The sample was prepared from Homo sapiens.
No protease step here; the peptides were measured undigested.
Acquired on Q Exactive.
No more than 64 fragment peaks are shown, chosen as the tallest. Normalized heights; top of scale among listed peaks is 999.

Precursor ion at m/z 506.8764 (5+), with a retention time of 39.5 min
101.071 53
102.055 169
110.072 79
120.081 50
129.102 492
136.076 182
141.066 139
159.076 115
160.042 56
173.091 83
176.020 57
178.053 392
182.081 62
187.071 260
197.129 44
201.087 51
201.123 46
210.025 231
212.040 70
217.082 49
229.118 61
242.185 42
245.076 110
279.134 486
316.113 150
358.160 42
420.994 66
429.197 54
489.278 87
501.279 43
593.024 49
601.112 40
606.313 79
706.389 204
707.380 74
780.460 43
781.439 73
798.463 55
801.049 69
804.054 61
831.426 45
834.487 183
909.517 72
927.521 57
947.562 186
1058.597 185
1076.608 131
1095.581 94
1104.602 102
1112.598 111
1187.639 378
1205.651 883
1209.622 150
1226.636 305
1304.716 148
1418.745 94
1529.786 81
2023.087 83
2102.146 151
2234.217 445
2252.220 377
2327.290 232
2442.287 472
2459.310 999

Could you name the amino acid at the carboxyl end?
Tyrosine (Y)

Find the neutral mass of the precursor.
2529.346 Da, the result of (m/z minus 1.00728) times 5.

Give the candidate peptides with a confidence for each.
ADELKAKIDQNVEELKGRLTPY [near certain, 99%]

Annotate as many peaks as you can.
182.08 y1 | 279.13 y2 | 706.39 y6 | 834.49 y7 | 947.56 y8 | 1076.61 y9 | 1205.65 y10 | 1304.72 y11 | 831.43 y14^2+ | 2102.15 y18 | 2459.31 y21 | 187.07 b2 | 316.11 b3 | 429.20 b4 | 1112.60 b10 | 1226.64 b11 | 2252.22 b20 | 1058.60 y9-H2O | 1187.64 y10-H2O | 1529.79 y13-NH3 | 2442.29 y21-NH3 | 2234.22 b20-H2O | 159.08 a2 | 201.12 int. ID-CO | 217.08 int. DE-CO | 229.12 int. ID | 242.19 int. LK | 245.08 int. DE | 358.16 int. DEL | 101.07 imm. Q | 102.06 imm. E | 136.08 imm. Y

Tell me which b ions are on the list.
b2, b3, b4, b10, b11 and b20.

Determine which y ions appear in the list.
y1, y2, y6, y7, y8, y9, y10, y11, y14, y18 and y21.

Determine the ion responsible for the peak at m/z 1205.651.
The peak at m/z 1205.651 is the ion y10, which here means the last 10 residues (EELKGRLTPY), charge 1+.

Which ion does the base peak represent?
m/z 2459.310: y21, the last 21 residues (DELKAKIDQNVEELKGRLTPY), charge 1+.